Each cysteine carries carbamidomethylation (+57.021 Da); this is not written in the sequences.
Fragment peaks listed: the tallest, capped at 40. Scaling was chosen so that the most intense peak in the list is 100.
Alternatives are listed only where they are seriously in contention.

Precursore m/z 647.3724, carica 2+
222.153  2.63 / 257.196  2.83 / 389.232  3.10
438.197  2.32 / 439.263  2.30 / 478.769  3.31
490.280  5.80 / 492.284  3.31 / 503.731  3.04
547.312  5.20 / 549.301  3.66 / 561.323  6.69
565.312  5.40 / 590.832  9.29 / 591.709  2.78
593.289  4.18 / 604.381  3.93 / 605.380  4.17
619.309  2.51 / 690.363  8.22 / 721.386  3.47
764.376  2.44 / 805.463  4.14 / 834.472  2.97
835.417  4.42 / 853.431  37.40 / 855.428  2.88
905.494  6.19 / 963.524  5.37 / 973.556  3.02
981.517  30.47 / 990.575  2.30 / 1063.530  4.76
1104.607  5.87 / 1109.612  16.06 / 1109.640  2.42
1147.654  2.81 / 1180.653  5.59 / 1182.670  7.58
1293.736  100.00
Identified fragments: 389.232 -> y3 +LEK, 490.280 -> y4 +T, 561.323 -> y5 +A, 690.363 -> y6 +E, 853.431 -> y7 +Y, 981.517 -> y8 +K, 1109.612 -> y9 +K, 1180.653 -> y10 +A, 590.832 -> y10^2, 604.381 -> b5, 905.494 -> b8 +EAT, 1147.654 -> b10 +LE, 835.417 -> y7-18, 963.524 -> y8-18, 565.312 -> b10-18^2, 1293.736 -> prec, 257.196 -> internal KK, 549.301 -> internal KKYE
Proposed sequence: LAKKYEATLEK (99%)
Modifications: none | Chemical formula: C59H100N14O18 | Theoretical neutral mass: 1292.7340 Da | Bond coverage: 9 of 10 | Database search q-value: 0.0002 | Protein match: Albumin (Alb, P07724) | Position in protein: 373-383 | Taxon: Mus musculus | Measured neutral mass: 1292.730 Da | Order not fixed by the main ion series: L9-E10

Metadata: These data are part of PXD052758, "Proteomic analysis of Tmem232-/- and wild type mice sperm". Sample species: Mus musculus. The protein sample was treated with trypsin for digestion. Instrument = timsTOF Pro. Processing: isotope clusters collapsed and converted to charge 1; other peaks left as measured.